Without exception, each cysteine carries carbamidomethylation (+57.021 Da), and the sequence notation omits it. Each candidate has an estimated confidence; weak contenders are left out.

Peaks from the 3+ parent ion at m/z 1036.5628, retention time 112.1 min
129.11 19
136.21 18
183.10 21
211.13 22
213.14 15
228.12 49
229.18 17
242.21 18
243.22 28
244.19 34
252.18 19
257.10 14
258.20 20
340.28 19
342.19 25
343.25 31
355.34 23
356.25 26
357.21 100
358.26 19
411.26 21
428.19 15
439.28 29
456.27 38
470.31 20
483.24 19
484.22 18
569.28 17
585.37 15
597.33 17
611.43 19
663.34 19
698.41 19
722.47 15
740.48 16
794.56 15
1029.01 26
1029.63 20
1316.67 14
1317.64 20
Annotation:
y5 663.34
y11 1316.67
y17++ 1029.01
b2 +LN 228.12
b3 +E 357.21
b4 +V 456.27
b5 +I 569.28
b6 +E 698.41
y1-H2O 129.11
y2-H2O 257.10
y2-NH3 258.20
b2-NH3 211.13
b4-NH3 or y7++ 439.28
b3 isotope 358.26
Match: LNEVIELLQPAWQKEPDLNLTQFLQK
Estimated probability: 90%
Formula: C143H227N35O42
Share of listed intensity explained: 44%
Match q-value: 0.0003

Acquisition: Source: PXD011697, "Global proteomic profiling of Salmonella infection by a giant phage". Enzyme: trypsin. The experiment used Orbitrap Fusion Lumos as its mass spectrometer. Fragment masses are of low resolution, good to about 0.5 m/z.